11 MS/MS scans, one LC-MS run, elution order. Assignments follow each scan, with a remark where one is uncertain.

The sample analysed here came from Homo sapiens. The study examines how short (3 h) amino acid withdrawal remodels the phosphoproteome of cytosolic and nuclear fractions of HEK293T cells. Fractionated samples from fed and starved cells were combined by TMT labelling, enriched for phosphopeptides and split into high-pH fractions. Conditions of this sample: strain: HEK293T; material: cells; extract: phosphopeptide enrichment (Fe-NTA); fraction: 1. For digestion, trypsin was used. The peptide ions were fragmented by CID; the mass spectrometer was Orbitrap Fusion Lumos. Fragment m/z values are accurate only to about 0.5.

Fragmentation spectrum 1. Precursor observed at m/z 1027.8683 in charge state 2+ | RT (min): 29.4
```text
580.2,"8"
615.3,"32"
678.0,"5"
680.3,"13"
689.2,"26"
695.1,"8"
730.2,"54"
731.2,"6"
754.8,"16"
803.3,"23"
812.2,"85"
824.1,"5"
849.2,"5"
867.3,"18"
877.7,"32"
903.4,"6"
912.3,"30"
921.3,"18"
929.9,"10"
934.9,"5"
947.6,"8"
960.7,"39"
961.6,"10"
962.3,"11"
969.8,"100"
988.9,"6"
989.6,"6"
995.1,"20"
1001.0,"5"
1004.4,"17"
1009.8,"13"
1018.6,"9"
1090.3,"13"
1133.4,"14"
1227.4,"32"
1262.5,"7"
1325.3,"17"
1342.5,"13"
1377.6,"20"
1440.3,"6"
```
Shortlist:
* (+229.16)-VNGDDHHEEDMDMS(+79.97)D (confidence 0.99)
Intensity explained: 59%
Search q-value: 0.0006
Protein match: Serine/arginine-rich splicing factor 11 (SRSF11, Q05519)
Taxon: Homo sapiens
Order not fixed by the main ion series: V1-D4, S14-D15
Ions assigned: 580.2 is y5-H3PO4 | 615.3 is b4 | 678.0 is y5 | 695.1 is y6-H3PO4 | 730.2 is b5 | 731.2 is b5 13C | 754.8 is b11^2 | 812.2 is b12^2 | 824.1 is y7-H3PO4 | 849.2 is b6-H2O | 867.3 is b6 | 877.7 is b13^2 | 912.3 is b14-H3PO4^2 | 1004.4 is b7 | 1018.6 is p-H2O^2 | 1090.3 is y9-H3PO4 | 1133.4 is b8 | 1227.4 is y10-H3PO4 | 1262.5 is b9 | 1325.3 is y10 | 1342.5 is y11-H3PO4 | 1377.6 is b10 | 1440.3 is y11

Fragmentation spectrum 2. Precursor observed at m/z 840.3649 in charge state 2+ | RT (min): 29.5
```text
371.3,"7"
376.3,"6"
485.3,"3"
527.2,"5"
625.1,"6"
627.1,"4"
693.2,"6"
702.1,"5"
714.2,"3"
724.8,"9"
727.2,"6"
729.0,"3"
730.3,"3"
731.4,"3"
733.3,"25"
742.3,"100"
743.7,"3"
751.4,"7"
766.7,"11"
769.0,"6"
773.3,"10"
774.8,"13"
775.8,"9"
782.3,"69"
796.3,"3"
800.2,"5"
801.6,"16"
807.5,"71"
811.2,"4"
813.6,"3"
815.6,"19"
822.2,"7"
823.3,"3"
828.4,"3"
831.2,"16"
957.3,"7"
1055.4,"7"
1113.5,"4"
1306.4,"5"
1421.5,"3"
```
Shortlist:
* (+229.16)-LS(+79.97)QSSQDSS(+79.97)PVR (confidence 0.30)
* (+229.16)-LSQS(+79.97)SQDSS(+79.97)PVR (confidence 0.30)
* (+229.16)-LSQSS(+79.97)QDSS(+79.97)PVR (confidence 0.10)
* (+229.16)-LS(+79.97)QSSQDS(+79.97)SPVR (confidence 0.05)
* another sequence or form (confidence 0.25)
Ions assigned for the first candidate: 371.3 is y3 | 527.2 is y5-H3PO4 | 625.1 is y5 | 627.1 is b4-H3PO4 | 714.2 is b5-H3PO4 | 831.2 is p-H2O^2 | 957.3 is b7-H3PO4 | 1055.4 is b7

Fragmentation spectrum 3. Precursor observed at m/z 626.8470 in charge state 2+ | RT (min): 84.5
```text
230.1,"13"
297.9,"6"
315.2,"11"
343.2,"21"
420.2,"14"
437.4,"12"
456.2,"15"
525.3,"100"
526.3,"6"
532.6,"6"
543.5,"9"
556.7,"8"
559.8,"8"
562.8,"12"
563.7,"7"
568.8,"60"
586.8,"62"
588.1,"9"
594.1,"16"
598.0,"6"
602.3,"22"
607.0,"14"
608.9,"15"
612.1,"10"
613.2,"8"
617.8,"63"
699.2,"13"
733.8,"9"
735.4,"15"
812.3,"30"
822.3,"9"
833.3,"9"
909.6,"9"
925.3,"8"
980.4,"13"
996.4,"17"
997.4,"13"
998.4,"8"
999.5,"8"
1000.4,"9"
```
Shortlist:
* (+229.16)-LLS(+79.97)PLSSAR (confidence 0.90)
* (+229.16)-LLSPLSS(+79.97)AR (confidence 0.05)
Intensity explained: 47%
Protein match: Isoform 2 of Ribonucleoprotein PTB-binding 1 (RAVER1, Q8IY67-2)
Taxon: Homo sapiens
Order not fixed by the main ion series: S3-L5, S6-R9
Ions assigned for the first candidate: 315.2 is a1 | 343.2 is b1 | 420.2 is y4 | 456.2 is b2 | 525.3 is b3-H3PO4 | 526.3 is b3-H3PO4 13C | 617.8 is p-H2O^2 | 699.2 is y7-H3PO4 | 735.4 is b5-H3PO4 | 812.3 is y8-H3PO4 | 822.3 is b6-H3PO4 | 833.3 is b5 | 909.6 is b7-H3PO4 | 980.4 is b8-H3PO4

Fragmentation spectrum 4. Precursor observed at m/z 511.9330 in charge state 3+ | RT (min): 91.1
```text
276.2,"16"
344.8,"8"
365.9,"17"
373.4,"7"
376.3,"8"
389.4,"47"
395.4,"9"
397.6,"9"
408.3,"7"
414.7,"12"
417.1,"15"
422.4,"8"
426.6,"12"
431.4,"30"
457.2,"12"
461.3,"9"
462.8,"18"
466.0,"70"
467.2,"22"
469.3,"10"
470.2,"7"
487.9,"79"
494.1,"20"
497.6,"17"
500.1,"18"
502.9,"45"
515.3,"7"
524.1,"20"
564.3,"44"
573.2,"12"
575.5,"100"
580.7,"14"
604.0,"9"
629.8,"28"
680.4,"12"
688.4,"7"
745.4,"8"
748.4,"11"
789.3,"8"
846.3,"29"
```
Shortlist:
* (+229.16)-ASS(+79.97)FSGISVLTR (confidence 0.50)
* (+229.16)-AS(+79.97)SFSGISVLTR (confidence 0.45)
Protein match: R3H domain-containing protein 1 (R3HDM1, Q15032)
Taxon: Homo sapiens
Ions assigned for the first candidate: 276.2 is y2 | 344.8 is y6^2 | 373.4 is y7^2 | 389.4 is y3 | 417.1 is y8^2 | 431.4 is b7-H3PO4^2 | 524.1 is b8^2 | 564.3 is b9-H2O^2 | 575.5 is y5 | 629.8 is b10^2 | 680.4 is b11^2 | 688.4 is y6 | 745.4 is y7 | 748.4 is b6-H3PO4 | 789.3 is b5 | 846.3 is b6

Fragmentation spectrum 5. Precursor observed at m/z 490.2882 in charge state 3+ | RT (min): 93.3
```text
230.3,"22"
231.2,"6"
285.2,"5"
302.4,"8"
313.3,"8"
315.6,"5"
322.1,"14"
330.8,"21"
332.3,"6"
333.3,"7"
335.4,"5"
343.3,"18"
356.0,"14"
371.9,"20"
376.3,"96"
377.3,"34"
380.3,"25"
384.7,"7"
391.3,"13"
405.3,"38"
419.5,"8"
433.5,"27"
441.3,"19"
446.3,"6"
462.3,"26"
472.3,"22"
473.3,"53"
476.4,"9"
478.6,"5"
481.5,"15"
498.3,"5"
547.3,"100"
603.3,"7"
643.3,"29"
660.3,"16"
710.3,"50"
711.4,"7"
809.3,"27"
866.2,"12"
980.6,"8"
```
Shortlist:
* (+229.16)-SS(+79.97)LLVGNLK(+229.16) (confidence 0.75)
* (+229.16)-S(+79.97)SLLVGNLK(+229.16) (confidence 0.25)
Protein match: Polyhomeotic-like protein 2 (PHC2, Q8IXK0)
Taxon: Homo sapiens
Ions assigned for the first candidate: 302.4 is y3^2 | 330.8 is y4^2 | 356.0 is b4^2 or b5-H3PO4^2 | 376.3 is y1 | 377.3 is y1 13C | 380.3 is y5^2 | 384.7 is b6-H3PO4^2 | 405.3 is b5^2 | 433.5 is b6^2 | 472.3 is y2-NH3 | 498.3 is b8-H3PO4^2 | 547.3 is b8^2 | 603.3 is y3 | 643.3 is y4-NH3 | 660.3 is y4 | 710.3 is b4 | 809.3 is b5 | 866.2 is b6 | 980.6 is b7

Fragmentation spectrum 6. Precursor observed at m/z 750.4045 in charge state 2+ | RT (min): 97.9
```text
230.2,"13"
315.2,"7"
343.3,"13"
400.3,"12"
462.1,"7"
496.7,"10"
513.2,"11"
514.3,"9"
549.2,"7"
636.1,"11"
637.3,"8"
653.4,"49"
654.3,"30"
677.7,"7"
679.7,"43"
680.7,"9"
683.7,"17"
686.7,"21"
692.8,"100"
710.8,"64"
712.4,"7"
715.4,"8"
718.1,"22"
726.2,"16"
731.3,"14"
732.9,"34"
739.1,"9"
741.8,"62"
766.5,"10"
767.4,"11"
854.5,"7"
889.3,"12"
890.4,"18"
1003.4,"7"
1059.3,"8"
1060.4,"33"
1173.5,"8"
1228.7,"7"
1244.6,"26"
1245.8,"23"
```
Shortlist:
* (+229.16)-LGLGTLS(+79.97)SSLSR (confidence 0.50)
* (+229.16)-LGLGT(+79.97)LSSSLSR (confidence 0.25)
* (+229.16)-LGLGTLSS(+79.97)SLSR (confidence 0.15)
Protein match: Myotubularin-related protein 5 (SBF1, O95248)
Taxon: Homo sapiens
Ions assigned for the first candidate: 315.2 is a1 | 343.3 is b1 | 400.3 is b2 | 462.1 is y4 | 513.2 is b3 | 549.2 is y5 | 653.4 is b5-H2O | 731.3 is y7-H3PO4 | 741.8 is p-H2O^2 | 766.5 is b6-H2O | 889.3 is y9-H3PO4

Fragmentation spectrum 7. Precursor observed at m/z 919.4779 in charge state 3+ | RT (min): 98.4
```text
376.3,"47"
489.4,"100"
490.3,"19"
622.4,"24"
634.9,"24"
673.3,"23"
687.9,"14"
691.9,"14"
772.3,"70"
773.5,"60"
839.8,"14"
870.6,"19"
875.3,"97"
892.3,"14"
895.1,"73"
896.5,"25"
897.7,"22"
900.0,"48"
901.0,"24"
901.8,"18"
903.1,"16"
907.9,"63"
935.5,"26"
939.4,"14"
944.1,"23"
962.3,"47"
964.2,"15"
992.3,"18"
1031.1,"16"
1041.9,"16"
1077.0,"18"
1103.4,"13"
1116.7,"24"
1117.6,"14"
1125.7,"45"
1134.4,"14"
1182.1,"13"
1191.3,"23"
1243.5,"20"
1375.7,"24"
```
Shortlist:
* (+229.16)-QMLATTSPALMNGSGQS(+79.97)PSVLK(+229.16) (confidence 0.95)
Intensity explained: 56%
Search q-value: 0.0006
Protein match: Dedicator of cytokinesis protein 9 (DOCK9, Q9BZ29)
Taxon: Homo sapiens
Order not fixed by the main ion series: Q1-A4, P8-L10, G13-Q16, S19-V20
Ions assigned: 376.3 is y1 | 489.4 is y2 | 490.3 is y2 13C | 622.4 is b10^2 | 634.9 is y10^2 | 673.3 is b4 | 687.9 is b11^2 | 691.9 is y11^2 | 772.3 is y5 | 875.3 is b6 | 892.3 is y16-H3PO4^2 | 939.4 is y6 | 944.1 is b17-H3PO4^2 | 962.3 is b7 | 992.3 is b18-H3PO4^2 or y17^2 | 1041.9 is b18^2 | 1125.7 is b20-H2O^2 or y20-H2O^2 | 1134.4 is b20^2 or y20^2 | 1182.1 is b21-H2O^2 | 1191.3 is b21^2 or y21-H2O^2 | 1243.5 is b10

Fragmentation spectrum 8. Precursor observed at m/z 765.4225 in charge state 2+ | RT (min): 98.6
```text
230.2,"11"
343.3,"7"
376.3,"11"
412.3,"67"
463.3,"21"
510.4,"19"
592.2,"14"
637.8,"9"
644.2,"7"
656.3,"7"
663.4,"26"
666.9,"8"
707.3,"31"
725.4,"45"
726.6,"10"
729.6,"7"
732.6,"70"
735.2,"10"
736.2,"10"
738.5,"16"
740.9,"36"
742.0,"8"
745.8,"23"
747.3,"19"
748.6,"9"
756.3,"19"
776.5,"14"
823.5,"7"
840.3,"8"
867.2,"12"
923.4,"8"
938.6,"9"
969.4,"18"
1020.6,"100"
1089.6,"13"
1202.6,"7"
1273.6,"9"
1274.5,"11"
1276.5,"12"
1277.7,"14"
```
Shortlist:
* (+229.16)-LS(+79.97)PFLAESK(+229.16) (confidence 0.99)
Intensity explained: 44%
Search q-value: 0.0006
Protein match: Trinucleotide repeat-containing gene 18 protein (TNRC18, O15417)
Taxon: Homo sapiens
Order not fixed by the main ion series: none
Ions assigned: 343.3 is b1 | 376.3 is y1 | 412.3 is b2-H3PO4 | 463.3 is y2 | 510.4 is b2 | 592.2 is y3 | 656.3 is b4-H3PO4 | 663.4 is y4 | 756.3 is p-H2O^2 | 776.5 is y5 | 923.4 is y6 | 938.6 is b6 | 1020.6 is y7 | 1089.6 is y8-H3PO4

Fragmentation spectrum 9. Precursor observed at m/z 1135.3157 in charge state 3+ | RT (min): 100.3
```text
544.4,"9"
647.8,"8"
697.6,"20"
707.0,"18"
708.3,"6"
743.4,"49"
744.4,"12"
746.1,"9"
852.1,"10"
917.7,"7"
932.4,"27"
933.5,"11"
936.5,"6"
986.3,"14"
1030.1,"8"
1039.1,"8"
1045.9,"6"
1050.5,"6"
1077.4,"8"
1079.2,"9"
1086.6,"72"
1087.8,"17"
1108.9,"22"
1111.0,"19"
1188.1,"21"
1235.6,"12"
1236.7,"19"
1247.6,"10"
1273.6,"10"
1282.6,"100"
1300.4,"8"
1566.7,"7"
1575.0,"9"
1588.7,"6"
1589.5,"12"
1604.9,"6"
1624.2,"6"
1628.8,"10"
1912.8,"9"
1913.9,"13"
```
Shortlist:
* (+229.16)-SK(+229.16)S(+79.97)PPK(+229.16)VPIVIQDDSLPAGPPPQIR (confidence 0.95)
Intensity explained: 60%
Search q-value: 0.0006
Protein match: SUZ RNA-binding domain-containing (SZRD1, Q7Z422)
Taxon: Homo sapiens
Order not fixed by the main ion series: S1-S3, P4-V7, I9-I11, Q12-D13, D14-L16, P17-G19, P20-I24
Ions assigned: 647.8 is b6-H3PO4^2 | 697.6 is b7-H3PO4^2 | 707.0 is y6 | 743.4 is b3-H3PO4 | 744.4 is b3-H3PO4 13C | 852.1 is y16^2 or b10-H3PO4^2 | 932.4 is y9 | 933.5 is y9 13C | 1030.1 is b13-H3PO4^2 or y24^3 | 1077.4 is b24^3 | 1079.2 is b13^2 | 1188.1 is b16-H3PO4^2 | 1236.7 is b16^2 | 1247.6 is y12 | 1273.6 is y22-NH3^2 or y22-H2O^2 | 1282.6 is y22^2 | 1300.4 is b19-H3PO4^2 | 1566.7 is b24-H3PO4^2 | 1588.7 is b8 | 1912.8 is y18 | 1913.9 is b11

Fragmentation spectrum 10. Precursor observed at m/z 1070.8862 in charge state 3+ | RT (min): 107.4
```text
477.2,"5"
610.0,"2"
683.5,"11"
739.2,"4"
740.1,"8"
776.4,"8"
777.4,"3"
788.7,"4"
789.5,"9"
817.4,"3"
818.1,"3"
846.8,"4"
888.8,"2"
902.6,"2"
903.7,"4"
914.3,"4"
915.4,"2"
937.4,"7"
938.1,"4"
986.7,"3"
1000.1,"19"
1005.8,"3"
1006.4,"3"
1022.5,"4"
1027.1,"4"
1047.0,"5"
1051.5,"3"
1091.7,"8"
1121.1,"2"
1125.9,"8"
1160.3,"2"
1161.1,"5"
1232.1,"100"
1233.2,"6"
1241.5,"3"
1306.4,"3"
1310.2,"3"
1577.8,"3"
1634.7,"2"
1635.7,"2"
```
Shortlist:
* (+229.16)-ELLVSQHTVQLVGGLS(+79.97)PLSS(+79.97)PSDTK(+229.16) (confidence 0.60)
* (+229.16)-ELLVSQHTVQLVGGLSPLS(+79.97)S(+79.97)PSDTK(+229.16) (confidence 0.15)
* (+229.16)-ELLVSQHTVQLVGGLS(+79.97)PLS(+79.97)SPSDTK(+229.16) (confidence 0.10)
* another sequence or form (confidence 0.15)
Protein match: Apoptotic chromatin condensation inducer in the nucleus (ACIN1, Q9UKV3)
Taxon: Homo sapiens
Ions assigned for the first candidate: 477.2 is y2 | 776.4 is y5 | 777.4 is y5 13C | 789.5 is y12^2 or b12^2 | 817.4 is b13^2 | 902.6 is b15^2 | 937.4 is b16-H3PO4^2 | 1125.9 is b19-H2O^2 | 1310.2 is b22^2 | 1577.8 is y12 | 1634.7 is y13

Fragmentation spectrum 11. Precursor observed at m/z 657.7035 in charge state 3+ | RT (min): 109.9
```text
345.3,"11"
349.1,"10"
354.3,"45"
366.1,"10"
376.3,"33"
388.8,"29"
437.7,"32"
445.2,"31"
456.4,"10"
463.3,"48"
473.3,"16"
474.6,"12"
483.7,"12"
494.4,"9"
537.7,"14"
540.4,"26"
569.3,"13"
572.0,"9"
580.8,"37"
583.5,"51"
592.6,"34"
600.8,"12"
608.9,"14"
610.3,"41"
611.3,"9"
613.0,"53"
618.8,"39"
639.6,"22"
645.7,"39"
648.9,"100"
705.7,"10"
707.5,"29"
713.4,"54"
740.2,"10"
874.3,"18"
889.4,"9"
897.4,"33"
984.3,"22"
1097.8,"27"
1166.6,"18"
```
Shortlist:
* (+229.16)-LLLGSPSSLS(+79.97)PFSK(+229.16) (confidence 0.99)
Intensity explained: 58%
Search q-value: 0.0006
Protein match: BCL11 transcription factor A (BCL11A, Q9H165)
Taxon: Homo sapiens
Order not fixed by the main ion series: L1-L2, G4-S5, P6-S7
Ions assigned: 354.3 is y4^2 | 376.3 is y1 | 388.8 is y5-H3PO4^2 | 437.7 is y5^2 | 445.2 is y6-H3PO4^2 or y2-H2O | 456.4 is b2 | 463.3 is y2 | 483.7 is b8-H2O^2 | 494.4 is y6^2 | 537.7 is y7^2 | 540.4 is b9-H2O^2 | 569.3 is b3 | 580.8 is y9-H3PO4^2 or y8^2 | 610.3 is y3 | 611.3 is y3 13C | 705.7 is b12-H3PO4^2 | 707.5 is y4 | 713.4 is b5 | 874.3 is y5 | 889.4 is y6-H3PO4 | 897.4 is b7 | 984.3 is b8 | 1097.8 is b9 | 1166.6 is b10-H3PO4